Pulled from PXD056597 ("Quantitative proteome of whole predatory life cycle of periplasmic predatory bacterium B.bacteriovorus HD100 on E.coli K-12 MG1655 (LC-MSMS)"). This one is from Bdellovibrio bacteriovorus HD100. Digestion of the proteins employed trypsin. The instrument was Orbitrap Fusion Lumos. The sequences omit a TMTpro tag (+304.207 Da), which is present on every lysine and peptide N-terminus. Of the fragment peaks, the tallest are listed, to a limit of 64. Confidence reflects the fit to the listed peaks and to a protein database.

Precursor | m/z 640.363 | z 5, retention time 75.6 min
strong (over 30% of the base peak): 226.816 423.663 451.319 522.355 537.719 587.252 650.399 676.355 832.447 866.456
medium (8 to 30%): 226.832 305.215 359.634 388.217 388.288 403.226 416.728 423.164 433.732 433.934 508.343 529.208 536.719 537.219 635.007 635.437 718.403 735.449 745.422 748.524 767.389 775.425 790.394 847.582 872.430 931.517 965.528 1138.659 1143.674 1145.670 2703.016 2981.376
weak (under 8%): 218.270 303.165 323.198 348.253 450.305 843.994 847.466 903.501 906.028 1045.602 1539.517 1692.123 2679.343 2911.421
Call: NEGAVGVIVTNGPESGLPDKFGK
Match confidence: 90%
Calculated monoisotopic mass: 3196.7914 Da; Cleavages seen: 9 of 22; Protein's organism: Bdellovibrio bacteriovorus
Marked peaks: intact tag 305.215, y6^3+ 433.934, y1 451.319, y2 508.343, y6^2+ 650.399, b4 676.355, y8^2+ 735.449, b5 775.425, b6 832.447, b7 931.517, b9 1143.674